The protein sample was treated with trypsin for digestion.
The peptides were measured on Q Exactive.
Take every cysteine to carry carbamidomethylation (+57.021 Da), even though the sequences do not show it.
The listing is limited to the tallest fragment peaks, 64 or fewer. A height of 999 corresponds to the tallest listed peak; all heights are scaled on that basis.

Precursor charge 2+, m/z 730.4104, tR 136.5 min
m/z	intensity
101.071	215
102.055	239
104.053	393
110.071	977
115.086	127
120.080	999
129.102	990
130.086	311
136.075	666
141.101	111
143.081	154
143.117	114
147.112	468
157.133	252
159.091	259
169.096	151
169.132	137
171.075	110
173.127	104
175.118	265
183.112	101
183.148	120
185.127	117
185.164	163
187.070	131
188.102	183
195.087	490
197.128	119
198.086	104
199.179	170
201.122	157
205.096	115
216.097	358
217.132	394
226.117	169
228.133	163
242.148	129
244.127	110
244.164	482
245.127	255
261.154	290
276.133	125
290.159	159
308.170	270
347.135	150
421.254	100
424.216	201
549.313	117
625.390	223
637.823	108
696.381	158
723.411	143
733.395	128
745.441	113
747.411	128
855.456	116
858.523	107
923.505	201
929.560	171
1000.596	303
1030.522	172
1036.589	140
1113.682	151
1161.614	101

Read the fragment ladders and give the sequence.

The precursor's neutral mass is 1458.806 Da, given m/z 730.4104 and charge 2+.

Here is the y series, read from the C-terminus and starting from water plus a proton (19.018):
y1 147.112: +128.094 = K
y2 261.154: +114.042 = N
y3 424.216: +163.062 = Y
Going from the last y ion to the whole peptide (MH+): 1035.60 = an unread stretch

Here is the b series, read from the N-terminus and starting from a proton (1.007):
b2 195.087: +194.080 = a gap that may be G + H (this step gives no order)
b3 308.170: +113.083 = L/I
b4 421.254: +113.084 = L/I
b5 549.313: +128.059 = Q
b6 696.381: +147.068 = F
b8 923.505: +227.124 = a gap that may be A + R, or L/I + N, or Q + V (this step gives no order)
b9 1036.589: +113.084 = L/I
From the final b ion to the whole peptide (MH+ minus water): 405.21 = an unread stretch

Reading, N- to C-terminus: {194.080}LLQF{227.124}LYNK (unresolved stretches are given as masses). I and L are not distinguished.

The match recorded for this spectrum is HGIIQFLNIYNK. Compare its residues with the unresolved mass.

194.080: HG, 194.080 by calculation
227.124: LN, 227.127 by calculation
Peptide mass: 1458.798 Da (calculated).

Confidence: 90%
Annotation: 147.11 -> y1, 261.15 -> y2, 424.22 -> y3, 195.09 -> b2, 308.17 -> b3, 421.25 -> b4, 549.31 -> b5, 696.38 -> b6, 923.51 -> b8, 1036.59 -> b9, 129.10 -> y1-H2O, 130.09 -> y1-NH3, 244.13 -> y2-NH3, 290.16 -> b3-H2O, 101.07 -> Q immonium, 110.07 -> H immonium, 120.08 -> F immonium, 136.08 -> Y immonium